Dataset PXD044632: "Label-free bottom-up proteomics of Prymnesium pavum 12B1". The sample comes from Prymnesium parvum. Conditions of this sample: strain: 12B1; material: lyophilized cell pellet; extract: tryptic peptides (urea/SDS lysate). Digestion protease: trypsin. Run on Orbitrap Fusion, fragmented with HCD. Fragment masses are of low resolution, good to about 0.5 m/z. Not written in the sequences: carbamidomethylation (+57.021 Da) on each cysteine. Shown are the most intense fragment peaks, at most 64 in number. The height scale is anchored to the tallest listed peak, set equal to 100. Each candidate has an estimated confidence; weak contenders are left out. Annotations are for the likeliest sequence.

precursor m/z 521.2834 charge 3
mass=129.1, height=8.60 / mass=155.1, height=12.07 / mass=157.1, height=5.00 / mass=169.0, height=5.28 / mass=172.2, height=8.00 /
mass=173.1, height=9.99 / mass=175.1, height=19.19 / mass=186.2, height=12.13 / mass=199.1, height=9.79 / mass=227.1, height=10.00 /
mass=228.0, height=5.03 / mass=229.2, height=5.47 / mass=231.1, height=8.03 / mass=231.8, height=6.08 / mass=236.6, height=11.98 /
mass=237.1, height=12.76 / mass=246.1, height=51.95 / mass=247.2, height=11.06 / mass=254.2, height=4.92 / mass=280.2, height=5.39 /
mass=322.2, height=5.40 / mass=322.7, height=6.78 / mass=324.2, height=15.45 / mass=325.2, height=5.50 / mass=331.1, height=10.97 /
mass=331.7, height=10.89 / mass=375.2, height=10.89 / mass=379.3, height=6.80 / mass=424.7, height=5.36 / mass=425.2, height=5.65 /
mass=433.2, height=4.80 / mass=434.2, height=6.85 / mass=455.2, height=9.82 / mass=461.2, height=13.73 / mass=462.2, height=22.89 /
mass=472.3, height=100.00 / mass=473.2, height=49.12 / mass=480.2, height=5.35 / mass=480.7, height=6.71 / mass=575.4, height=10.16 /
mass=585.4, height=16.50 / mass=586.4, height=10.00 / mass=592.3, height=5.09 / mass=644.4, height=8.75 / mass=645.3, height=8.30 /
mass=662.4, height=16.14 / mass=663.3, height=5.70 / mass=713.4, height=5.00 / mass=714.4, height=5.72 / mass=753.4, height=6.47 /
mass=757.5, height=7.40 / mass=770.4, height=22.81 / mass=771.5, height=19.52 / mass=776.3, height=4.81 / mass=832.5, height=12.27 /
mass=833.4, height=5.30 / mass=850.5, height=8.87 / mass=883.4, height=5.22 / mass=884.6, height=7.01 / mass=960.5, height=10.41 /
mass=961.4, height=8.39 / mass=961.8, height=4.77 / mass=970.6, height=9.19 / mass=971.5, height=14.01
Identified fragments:
mz,ion
157.1,y1-18
172.2,a2
175.1,y1
229.2,y2-17
246.1,y2
254.2,b3-17
324.2,b4-18
375.2,y3
425.2,b9(2+)
455.2,y4-17 or y13(3+)
461.2,b5-18
462.2,b5-17
472.3,y4
575.4,b6-17
585.4,y5
592.3,b6
662.4,b7-17
663.3,b7-17 M+1
713.4,y6
753.4,y7-17
770.4,y7
832.5,b9-17
833.4,b9-17 M+1
883.4,y8
960.5,b10-17
970.6,y9
Best hit: QAAAHLSLGQLPEAR
How sure: secure
Chemical formula: C67H112N22O21
Theoretical neutral mass: 1560.8372 Da
Backbone bonds with an ion: 9 of 14
Neutral mass: 1560.828 Da
Stretches of unproven order: Q1-L6